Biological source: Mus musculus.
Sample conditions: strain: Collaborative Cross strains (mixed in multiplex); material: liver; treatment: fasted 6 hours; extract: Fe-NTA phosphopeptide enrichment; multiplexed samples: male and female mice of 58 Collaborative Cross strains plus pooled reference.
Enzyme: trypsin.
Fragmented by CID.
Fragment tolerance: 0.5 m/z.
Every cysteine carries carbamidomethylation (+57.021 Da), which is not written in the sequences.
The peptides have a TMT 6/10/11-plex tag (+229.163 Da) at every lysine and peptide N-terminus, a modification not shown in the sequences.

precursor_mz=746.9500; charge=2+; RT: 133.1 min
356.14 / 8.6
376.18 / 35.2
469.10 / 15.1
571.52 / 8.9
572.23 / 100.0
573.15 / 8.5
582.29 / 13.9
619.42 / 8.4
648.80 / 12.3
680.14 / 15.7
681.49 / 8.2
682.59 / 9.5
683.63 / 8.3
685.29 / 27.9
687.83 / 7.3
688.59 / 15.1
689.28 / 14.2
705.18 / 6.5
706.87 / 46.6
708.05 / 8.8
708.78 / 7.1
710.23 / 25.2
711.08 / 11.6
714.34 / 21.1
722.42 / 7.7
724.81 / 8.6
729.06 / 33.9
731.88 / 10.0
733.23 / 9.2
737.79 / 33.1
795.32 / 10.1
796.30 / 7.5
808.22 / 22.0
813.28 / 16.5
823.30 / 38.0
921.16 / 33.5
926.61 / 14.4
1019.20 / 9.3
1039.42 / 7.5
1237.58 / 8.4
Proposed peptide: GS[+79.9663]LLQIPVK (0.99)
Molecular formula: C60[13C]8H120N13[15N]2O19P | Precursor mass error: +1.5 ppm | Share of listed intensity explained: 60% | Protein: Sodium bicarbonate cotransporter 3 (Slc4a7, Q8BTY2) | Protein positions: 959-967 | Organism: Mus musculus | Residues whose order the peaks leave open: G1-S2, P7-V8
Peak labels: 356.14 [b2-98] | 376.18 [y1] | 469.10 [b3-98] | 572.23 [y3] | 573.15 [y3 13C] | 582.29 [b4-98] | 680.14 [b4] | 685.29 [y4] | 710.23 [b5-98] | 711.08 [b5-98 13C] | 737.79 [precursor-18^2] | 808.22 [b5] | 813.28 [y5] | 823.30 [b6-98] | 921.16 [b6] | 926.61 [y6] | 1039.42 [y7]